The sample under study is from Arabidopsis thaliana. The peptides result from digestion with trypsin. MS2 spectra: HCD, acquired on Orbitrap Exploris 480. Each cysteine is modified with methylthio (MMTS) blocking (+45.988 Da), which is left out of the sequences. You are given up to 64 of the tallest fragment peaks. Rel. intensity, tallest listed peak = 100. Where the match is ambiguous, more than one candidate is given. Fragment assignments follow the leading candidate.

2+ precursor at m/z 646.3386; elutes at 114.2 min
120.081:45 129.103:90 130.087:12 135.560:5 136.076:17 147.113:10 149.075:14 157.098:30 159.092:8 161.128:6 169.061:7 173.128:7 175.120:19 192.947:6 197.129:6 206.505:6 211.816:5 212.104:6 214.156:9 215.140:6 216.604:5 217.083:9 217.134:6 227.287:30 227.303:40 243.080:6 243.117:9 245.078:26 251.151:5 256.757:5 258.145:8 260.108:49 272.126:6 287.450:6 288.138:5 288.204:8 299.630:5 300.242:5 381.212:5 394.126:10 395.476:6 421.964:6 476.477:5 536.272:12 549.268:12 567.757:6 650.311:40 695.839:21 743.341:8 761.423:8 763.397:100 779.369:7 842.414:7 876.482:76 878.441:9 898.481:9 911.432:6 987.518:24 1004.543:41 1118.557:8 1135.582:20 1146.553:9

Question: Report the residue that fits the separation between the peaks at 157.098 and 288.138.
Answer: The residue matching the gap of 131.040 is methionine (M), residue mass 131.040.

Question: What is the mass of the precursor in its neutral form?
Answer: Neutral mass: 1290.663 Da; formula: (m/z − 1.00728) × 2.

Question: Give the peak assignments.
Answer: 129.103 [a2] | 157.098 [b2] | 175.120 [y1] | 260.108 [internal-MQ] | 288.138 [b3] | 288.204 [y2] | 536.272 [y4] | 650.311 [y5] | 763.397 [y6] | 876.482 [y7] | 987.518 [y8-NH3] | 1004.543 [y8] | 1118.557 [y9-NH3] | 1135.582 [y9]

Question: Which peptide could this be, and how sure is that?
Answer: GVMQILNCVIR (0.99)

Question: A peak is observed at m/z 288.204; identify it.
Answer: The peak at m/z 288.204 is the ion y2, which here means the last 2 residues (IR), charge 1+.

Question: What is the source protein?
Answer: Glutamate--glyoxylate aminotransferase 1 (GGAT1, Q9LR30), residues 142 to 152; number of other genes with the same peptide: 3.

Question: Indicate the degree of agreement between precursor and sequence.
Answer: Theory gives m/z 646.3378; the error is then +1.2 ppm.

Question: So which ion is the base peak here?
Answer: Peak at m/z 763.397, assigned y6: the last 6 residues (LNCVIR), charge 1+.